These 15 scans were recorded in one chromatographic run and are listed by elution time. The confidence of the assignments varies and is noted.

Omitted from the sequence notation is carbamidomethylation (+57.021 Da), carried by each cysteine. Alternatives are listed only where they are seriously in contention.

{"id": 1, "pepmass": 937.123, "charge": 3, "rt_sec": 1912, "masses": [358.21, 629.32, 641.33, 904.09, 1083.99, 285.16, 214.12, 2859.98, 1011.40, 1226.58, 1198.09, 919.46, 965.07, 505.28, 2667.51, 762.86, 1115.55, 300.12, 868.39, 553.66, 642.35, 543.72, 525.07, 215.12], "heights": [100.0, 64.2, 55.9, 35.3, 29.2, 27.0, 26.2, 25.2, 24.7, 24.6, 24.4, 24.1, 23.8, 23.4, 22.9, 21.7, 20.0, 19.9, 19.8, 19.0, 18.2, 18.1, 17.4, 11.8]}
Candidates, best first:
1. VNAEDTEHDFRPSPGTVTNVHFPGGK picked at isotope +1 | good, 90%
Protein's organism: Anaerostipes caccae
Matched peaks:
- 214.12: b2
- 285.16: b3
- 358.21: y4
- 505.28: y5
- 642.35: y6
- 868.39: b16-H2O^2
- 1011.40: b9
- 1198.09: y22^2

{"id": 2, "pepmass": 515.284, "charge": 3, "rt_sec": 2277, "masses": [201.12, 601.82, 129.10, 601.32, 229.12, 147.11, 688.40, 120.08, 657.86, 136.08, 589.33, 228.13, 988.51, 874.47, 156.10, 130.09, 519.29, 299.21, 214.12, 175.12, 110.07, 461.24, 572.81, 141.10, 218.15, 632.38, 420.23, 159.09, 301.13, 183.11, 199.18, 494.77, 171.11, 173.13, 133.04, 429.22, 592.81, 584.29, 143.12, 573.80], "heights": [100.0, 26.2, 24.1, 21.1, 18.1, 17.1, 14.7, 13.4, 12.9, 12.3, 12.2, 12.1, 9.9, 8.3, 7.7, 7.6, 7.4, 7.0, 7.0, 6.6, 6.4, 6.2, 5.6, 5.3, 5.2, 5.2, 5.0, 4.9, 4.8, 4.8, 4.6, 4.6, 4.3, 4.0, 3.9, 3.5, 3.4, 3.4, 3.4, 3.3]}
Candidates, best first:
1. DIIGGVNWVKENAK picked at isotope +1 | firm, 99%
Protein's organism: Anaerostipes caccae
Matched peaks:
- 129.10: y1-H2O
- 130.09: y1-NH3
- 143.12: internal-IG-CO
- 147.11: y1
- 159.09: W immonium
- 171.11: internal-IG
- 201.12: a2
- 214.12: internal-VN
- 218.15: y2
- 228.13: internal-IGG
- 229.12: b2
- 301.13: internal-NW
- 461.24: y4
- 494.77: y8^2
- 572.81: y10^2
- 589.33: y5
- 601.32: y11^2
- 601.82: y11^2 iso1
- 657.86: y12^2
- 688.40: y6

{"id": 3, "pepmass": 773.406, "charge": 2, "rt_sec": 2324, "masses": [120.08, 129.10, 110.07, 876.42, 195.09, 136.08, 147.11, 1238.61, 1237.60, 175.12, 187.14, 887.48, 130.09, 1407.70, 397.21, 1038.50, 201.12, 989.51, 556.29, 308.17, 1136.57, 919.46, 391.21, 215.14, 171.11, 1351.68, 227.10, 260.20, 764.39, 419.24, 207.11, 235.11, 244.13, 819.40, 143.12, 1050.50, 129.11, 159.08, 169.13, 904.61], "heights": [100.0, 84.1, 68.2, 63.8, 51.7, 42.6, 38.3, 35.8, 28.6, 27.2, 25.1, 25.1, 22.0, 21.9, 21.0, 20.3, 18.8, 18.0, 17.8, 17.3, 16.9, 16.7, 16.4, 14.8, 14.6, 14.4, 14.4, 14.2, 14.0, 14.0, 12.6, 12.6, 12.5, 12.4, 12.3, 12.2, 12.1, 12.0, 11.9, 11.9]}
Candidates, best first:
1. HGITFIGPTSDIMR picked at isotope +1 | firm, 99%
Protein's organism: Anaerostipes caccae
Matched peaks:
- 110.07: H immonium
- 120.08: F immonium
- 143.12: internal-GI-CO
- 171.11: internal-GI
- 175.12: y1
- 187.14: internal-IT-CO
- 195.09: b2
- 215.14: internal-IT
- 308.17: b3
- 391.21: b4-H2O
- 419.24: y3
- 556.29: b5
- 764.39: precursor-NH3^2
- 819.40: y7
- 876.42: y8
- 989.51: y9
- 1136.57: y10

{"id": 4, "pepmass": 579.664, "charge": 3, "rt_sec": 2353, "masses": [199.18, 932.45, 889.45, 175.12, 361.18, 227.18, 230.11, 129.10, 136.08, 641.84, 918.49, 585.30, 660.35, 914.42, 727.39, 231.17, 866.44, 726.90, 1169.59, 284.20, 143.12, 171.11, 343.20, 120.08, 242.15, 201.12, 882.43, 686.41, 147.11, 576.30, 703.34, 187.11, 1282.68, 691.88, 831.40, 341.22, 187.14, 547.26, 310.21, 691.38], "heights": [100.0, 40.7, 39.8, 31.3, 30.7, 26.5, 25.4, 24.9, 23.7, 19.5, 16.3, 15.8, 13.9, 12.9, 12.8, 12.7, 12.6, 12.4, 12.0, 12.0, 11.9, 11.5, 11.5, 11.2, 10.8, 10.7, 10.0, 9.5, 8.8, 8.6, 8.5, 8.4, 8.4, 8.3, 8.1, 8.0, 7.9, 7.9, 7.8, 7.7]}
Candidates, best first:
1. LGIAVIGGHTEVTDVVR picked at isotope +1 | good, 90%
Protein's organism: Anaerostipes caccae
Matched peaks:
- 143.12: a2
- 171.11: b2
- 175.12: y1
- 242.15: internal-GIA
- 284.20: b3
- 341.22: internal-GIAV
- 576.30: y11-H2O^2
- 585.30: y11^2
- 641.84: y12^2
- 691.38: y13^2
- 691.88: y13^2 iso1
- 726.90: y14^2
- 727.39: y14^2 iso1
- 918.49: y8
- 1169.59: y11
- 1282.68: y12

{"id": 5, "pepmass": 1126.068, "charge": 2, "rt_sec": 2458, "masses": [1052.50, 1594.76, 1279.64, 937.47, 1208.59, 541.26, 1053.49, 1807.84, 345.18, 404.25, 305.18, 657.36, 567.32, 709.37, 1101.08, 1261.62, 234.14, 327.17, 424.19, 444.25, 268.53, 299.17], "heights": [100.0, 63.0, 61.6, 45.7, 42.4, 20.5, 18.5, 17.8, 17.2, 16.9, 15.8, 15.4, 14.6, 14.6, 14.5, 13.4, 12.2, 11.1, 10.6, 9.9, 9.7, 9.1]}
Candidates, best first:
1. SGSIVNVDSIAGVN[+0.9840]GGGGAAYVASK | good, 90%
Protein's organism: Anaerostipes caccae
Matched peaks:
- 234.14: y2
- 305.18: y3
- 327.17: b4-H2O
- 345.18: b4
- 404.25: y4
- 444.25: b5
- 541.26: b6-NH3
- 567.32: y5
- 657.36: b7
- 937.47: y11
- 1052.50: y12
- 1208.59: y14
- 1261.62: y15-H2O
- 1279.64: y15
- 1594.76: y18

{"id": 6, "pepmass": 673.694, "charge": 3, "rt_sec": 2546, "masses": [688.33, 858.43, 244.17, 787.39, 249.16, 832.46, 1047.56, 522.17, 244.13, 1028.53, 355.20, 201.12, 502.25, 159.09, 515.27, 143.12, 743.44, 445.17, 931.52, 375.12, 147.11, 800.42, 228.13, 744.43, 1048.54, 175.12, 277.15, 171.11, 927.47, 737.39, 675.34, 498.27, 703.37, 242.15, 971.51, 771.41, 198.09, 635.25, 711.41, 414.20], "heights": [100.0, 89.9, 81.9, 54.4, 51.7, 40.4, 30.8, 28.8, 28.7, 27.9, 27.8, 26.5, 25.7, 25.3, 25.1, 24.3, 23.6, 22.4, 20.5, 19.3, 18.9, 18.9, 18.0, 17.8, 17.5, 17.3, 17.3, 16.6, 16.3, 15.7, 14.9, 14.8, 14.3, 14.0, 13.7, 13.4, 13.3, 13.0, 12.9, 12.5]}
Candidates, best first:
1. YLNKELAGTGLAVWEEPK picked at isotope +1 | firm, 99%
Protein's organism: Anaerostipes caccae
Matched peaks:
- 143.12: internal-GL-CO
- 147.11: y1
- 159.09: W immonium
- 171.11: internal-GL
- 228.13: internal-LN
- 242.15: internal-LAG
- 244.17: y2
- 249.16: a2
- 277.15: b2
- 355.20: y3-H2O
- 445.17: internal-WEE
- 502.25: y4
- 515.27: b10-H2O^2
- 688.33: y5
- 787.39: y6
- 832.46: b7
- 858.43: y7
- 927.47: b17-H2O^2
- 971.51: y8
- 1028.53: y9
- 1047.56: b10

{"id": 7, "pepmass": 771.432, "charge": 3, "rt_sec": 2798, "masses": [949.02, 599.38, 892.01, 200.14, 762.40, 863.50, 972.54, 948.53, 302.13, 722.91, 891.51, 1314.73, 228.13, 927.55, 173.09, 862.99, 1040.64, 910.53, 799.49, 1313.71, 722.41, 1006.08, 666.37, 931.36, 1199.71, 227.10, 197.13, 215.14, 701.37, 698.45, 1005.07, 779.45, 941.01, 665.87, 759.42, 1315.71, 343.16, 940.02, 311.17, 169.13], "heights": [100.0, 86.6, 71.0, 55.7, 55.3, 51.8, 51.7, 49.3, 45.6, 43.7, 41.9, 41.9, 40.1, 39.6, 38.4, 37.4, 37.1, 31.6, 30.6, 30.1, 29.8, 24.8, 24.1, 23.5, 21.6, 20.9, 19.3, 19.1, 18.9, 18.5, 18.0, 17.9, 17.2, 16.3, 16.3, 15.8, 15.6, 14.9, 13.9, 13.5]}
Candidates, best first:
1. TAEINGPAIIGAGTEVRPGAFIR picked at isotope +2 | good, 90%
Protein's organism: Anaerostipes caccae
Matched peaks:
- 173.09: b2
- 302.13: b3
- 665.87: y13^2
- 666.37: y13^2 iso1
- 722.41: y14^2
- 722.91: y14^2 iso1
- 862.99: y17^2
- 863.50: y17^2 iso1
- 891.51: y18^2
- 892.01: y18^2 iso1
- 940.02: y19-NH3^2
- 948.53: y19^2
- 949.02: y19^2 iso1
- 1005.07: y20^2
- 1313.71: y13-NH3

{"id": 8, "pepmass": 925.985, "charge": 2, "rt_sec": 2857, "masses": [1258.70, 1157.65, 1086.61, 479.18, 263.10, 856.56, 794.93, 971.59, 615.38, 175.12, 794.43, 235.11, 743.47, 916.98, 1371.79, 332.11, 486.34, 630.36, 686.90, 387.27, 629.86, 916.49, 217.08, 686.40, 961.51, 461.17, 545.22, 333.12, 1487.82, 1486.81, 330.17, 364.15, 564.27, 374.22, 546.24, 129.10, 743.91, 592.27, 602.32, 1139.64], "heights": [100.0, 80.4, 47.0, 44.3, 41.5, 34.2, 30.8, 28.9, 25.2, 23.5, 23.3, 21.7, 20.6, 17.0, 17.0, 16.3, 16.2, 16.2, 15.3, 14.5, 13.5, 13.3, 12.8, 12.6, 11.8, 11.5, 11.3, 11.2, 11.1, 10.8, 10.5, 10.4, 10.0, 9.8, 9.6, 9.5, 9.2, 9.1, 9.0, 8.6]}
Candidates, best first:
1. FDTDLTADDLKEVIVR picked at isotope +1 | firm, 99%
Protein's organism: Anaerostipes caccae
Matched peaks:
- 175.12: y1
- 217.08: internal-DT
- 235.11: a2
- 263.10: b2
- 330.17: internal-TDL
- 332.11: internal-DTD
- 364.15: b3
- 387.27: y3
- 461.17: b4-H2O
- 479.18: b4
- 486.34: y4
- 564.27: a5
- 592.27: b5
- 615.38: y5
- 629.86: y11^2
- 630.36: y11^2 iso1
- 686.40: y12^2
- 686.90: y12^2 iso1
- 743.47: y6
- 743.91: y13^2
- 794.43: y14^2
- 794.93: y14^2 iso1
- 856.56: y7
- 916.49: precursor-H2O^2
- 916.98: precursor-H2O^2 iso1
- 971.59: y8
- 1086.61: y9
- 1139.64: y10-H2O
- 1157.65: y10
- 1258.70: y11
- 1371.79: y12
- 1486.81: y13
- 1487.82: y13 iso1

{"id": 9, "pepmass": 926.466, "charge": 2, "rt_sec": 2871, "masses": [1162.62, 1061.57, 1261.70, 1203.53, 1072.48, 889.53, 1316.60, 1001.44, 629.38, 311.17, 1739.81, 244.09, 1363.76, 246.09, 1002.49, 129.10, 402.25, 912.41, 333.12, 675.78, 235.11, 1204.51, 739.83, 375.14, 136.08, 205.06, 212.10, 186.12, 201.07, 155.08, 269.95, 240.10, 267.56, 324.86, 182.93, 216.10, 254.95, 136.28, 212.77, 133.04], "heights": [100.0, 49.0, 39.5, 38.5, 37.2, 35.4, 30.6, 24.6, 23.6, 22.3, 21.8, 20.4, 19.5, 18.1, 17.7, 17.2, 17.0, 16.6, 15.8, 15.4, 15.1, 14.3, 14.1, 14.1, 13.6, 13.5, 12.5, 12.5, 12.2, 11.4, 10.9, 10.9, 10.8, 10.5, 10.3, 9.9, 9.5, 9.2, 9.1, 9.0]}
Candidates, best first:
1. MNENTVTGDFININLR picked at isotope +1 | firm, 98%
Protein's organism: Anaerostipes caccae
Matched peaks:
- 246.09: b2
- 375.14: b3
- 402.25: y3
- 629.38: y5
- 889.53: y7
- 1061.57: y9
- 1162.62: y10
- 1204.51: b11-H2O
- 1261.70: y11

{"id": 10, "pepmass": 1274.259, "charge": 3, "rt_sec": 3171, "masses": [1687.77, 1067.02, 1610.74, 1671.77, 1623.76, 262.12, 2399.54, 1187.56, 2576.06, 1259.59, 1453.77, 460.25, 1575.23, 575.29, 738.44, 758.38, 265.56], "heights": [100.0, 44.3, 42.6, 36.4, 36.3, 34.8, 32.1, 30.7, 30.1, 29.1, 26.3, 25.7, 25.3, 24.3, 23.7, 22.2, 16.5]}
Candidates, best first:
1. FNPELAEEGKN[+0.9840]PFSLDSKEPTTEYNDFIM[+15.9949]GEVR | tentative, 55%
Matched peaks:
- 262.12: b2
- 460.25: y4
- 1259.59: y10
- 1575.23: y27^2
- 1610.74: y28^2
- 1687.77: y14

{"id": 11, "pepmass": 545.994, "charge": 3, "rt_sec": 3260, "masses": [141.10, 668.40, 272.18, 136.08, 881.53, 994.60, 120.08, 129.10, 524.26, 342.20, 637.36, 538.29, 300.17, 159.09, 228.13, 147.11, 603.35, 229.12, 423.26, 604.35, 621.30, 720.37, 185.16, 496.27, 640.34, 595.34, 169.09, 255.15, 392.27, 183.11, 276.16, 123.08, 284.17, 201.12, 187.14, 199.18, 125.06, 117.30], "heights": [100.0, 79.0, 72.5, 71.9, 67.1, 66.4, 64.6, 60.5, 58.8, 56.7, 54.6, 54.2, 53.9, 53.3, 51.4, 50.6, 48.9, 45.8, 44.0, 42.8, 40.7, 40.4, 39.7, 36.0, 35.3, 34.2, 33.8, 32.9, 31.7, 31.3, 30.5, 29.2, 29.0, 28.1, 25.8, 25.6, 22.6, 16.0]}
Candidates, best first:
1. IWLDLILKNELHK picked at isotope +1 | firm, 99%
Protein's organism: Anaerostipes caccae
Matched peaks:
- 129.10: y1-H2O
- 147.11: y1
- 159.09: W immonium
- 272.18: a2
- 284.17: y2
- 300.17: b2
- 342.20: internal-LDL
- 603.35: y10-NH3^2
- 640.34: y5
- 668.40: y11^2
- 881.53: y7
- 994.60: y8

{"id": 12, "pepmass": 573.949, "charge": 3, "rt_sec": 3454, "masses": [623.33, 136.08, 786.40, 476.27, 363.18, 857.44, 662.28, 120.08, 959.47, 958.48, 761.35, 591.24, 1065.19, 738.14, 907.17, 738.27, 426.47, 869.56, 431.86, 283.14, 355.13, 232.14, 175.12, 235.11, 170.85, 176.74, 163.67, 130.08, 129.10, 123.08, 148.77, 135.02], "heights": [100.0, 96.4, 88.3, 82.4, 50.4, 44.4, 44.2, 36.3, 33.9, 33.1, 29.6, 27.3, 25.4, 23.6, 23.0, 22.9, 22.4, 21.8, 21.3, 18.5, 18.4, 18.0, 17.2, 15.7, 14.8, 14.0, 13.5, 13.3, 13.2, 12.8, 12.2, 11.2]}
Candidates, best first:
1. SPN[+0.9840]GAYAVTAYFIMGR picked at isotope +1 | good, 90%
Protein's organism: Anaerostipes caccae
Matched peaks:
- 120.08: F immonium
- 136.08: Y immonium
- 175.12: y1
- 232.14: y2
- 235.11: internal-AY
- 363.18: y3
- 476.27: y4
- 591.24: b6
- 623.33: y5
- 662.28: b7
- 761.35: b8
- 786.40: y6
- 857.44: y7
- 958.48: y8

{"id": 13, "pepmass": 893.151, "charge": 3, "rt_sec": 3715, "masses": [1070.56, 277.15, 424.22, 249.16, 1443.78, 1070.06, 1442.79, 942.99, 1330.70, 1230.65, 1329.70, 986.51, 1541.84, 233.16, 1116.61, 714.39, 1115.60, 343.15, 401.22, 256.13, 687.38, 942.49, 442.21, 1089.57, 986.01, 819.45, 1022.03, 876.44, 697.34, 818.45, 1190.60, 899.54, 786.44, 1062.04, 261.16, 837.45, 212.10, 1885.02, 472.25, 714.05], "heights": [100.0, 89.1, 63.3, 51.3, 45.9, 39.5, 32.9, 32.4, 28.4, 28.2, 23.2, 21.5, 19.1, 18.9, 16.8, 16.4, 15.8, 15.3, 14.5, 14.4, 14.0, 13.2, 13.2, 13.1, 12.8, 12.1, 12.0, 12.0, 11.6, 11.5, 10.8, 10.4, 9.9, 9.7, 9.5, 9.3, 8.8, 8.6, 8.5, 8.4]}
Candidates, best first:
1. YLFLPASPNMVLVDTDIVSKAPER picked at isotope +2 | good, 85%
2. YLFLPASPN[+0.9840]MVLVDTDIVSKAPER picked at isotope +1 | speculative, 15%
Either deamidation, or the instrument picked a heavier isotope.
Protein's organism: Anaerostipes caccae
Matched peaks under the best match:
- 212.10: internal-PN
- 233.16: internal-LF-CO
- 249.16: a2
- 256.13: internal-PAS
- 261.16: internal-LF
- 277.15: b2
- 343.15: internal-PNM
- 401.22: y3
- 424.22: b3
- 442.21: internal-PNMV
- 472.25: y4
- 687.38: y6
- 786.44: y7
- 899.54: y8
- 942.49: y17^2
- 942.99: y17^2 iso1
- 986.01: y18^2
- 986.51: b9-NH3
- 1070.06: y20^2
- 1070.56: y20^2 iso1
- 1115.60: y10
- 1116.61: y10 iso1
- 1230.65: y11
- 1329.70: y12
- 1330.70: y12 iso1
- 1442.79: y13
- 1541.84: y14

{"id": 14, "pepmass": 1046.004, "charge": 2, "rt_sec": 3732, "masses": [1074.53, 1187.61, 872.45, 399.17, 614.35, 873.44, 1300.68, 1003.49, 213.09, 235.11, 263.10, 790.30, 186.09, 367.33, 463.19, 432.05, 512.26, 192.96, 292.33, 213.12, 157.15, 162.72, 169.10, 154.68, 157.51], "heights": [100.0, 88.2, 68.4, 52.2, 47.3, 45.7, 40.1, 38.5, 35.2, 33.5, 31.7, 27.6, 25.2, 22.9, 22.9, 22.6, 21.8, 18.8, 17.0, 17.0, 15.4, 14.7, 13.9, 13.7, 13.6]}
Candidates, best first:
1. DFEPDWIIAMGGGSPIDAAK picked at isotope +1 | good, 90%
Protein's organism: Anaerostipes caccae
Matched peaks:
- 213.09: internal-PD
- 235.11: a2
- 263.10: b2
- 399.17: internal-PDW
- 614.35: y6
- 790.30: b6
- 872.45: y10
- 1003.49: y11
- 1074.53: y12
- 1187.61: y13
- 1300.68: y14

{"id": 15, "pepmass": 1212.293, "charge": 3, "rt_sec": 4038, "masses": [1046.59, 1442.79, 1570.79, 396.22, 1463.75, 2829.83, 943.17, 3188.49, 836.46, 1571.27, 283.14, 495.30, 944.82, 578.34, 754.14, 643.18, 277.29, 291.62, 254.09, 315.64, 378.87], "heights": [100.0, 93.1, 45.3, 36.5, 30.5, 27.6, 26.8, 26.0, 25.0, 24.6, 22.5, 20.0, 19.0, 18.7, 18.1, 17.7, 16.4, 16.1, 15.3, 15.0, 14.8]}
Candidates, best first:
1. ANPIVTITM[+15.9949]EN[+0.9840]GDTIKAELYPDIAPITVENFVK picked at isotope +1 | tentative, 60%
Matched peaks:
- 283.14: b3
- 396.22: b4
- 495.30: b5
- 578.34: b6-H2O
- 836.46: y7
- 1046.59: y9
- 1442.79: y13

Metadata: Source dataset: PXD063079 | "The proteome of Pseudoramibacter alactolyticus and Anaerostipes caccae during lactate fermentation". The study covers Anaerostipes caccae and Pseudoramibacter alactolyticus. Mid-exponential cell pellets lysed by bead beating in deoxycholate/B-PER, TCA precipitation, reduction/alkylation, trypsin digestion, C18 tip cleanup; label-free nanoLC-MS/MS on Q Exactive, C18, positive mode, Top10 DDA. Sample conditions: material: cells; time: mid-exponential phase. Proteins were proteolysed with trypsin. Acquired on Q Exactive with HCD.